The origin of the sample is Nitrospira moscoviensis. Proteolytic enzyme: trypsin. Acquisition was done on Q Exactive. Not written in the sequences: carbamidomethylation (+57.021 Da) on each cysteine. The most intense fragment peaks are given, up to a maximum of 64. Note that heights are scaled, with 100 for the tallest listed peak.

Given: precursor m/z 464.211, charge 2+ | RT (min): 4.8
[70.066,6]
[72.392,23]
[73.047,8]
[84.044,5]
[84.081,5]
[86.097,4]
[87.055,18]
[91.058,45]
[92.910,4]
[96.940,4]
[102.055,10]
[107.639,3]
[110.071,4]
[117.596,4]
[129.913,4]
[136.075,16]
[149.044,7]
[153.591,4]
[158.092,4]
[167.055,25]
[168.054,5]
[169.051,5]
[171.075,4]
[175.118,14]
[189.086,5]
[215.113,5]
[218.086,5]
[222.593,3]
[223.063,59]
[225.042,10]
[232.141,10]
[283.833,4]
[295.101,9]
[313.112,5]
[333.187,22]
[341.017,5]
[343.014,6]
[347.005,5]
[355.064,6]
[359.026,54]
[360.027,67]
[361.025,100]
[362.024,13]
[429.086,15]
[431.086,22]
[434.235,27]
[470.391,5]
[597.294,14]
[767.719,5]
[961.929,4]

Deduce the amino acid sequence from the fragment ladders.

The neutral mass calculated from the precursor m/z 464.211 and charge 2+ is 926.407 Da.

Start at 19.018 (water plus a proton) and follow the y series from the C-terminus:
y1 175.118: +156.100 = R
y2 232.141: +57.023 = G
y3 333.187: +101.046 = T
y4 434.235: +101.048 = T
y5 597.294: +163.059 = Y
Intact peptide (MH+) less the final y ion: 330.12 = an unread stretch

Sequence with mass gaps: (330.12 Da)YTTGR.

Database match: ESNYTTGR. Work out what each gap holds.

The gap of 330.12 is ESN, calculated 330.118.
Whole peptide: calculated 926.409 Da, measured 926.407.

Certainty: confident, 99%
Marked peaks: y1 = 175.118, y2 = 232.141, y3 = 333.187, y4 = 434.235, y5 = 597.294, y1-NH3 = 158.092, y2-NH3 = 215.113, b3-H2O = 313.112, a1 = 102.055, a2 = 189.086, imm E-H2O = 84.044, imm N = 87.055, imm Y = 136.075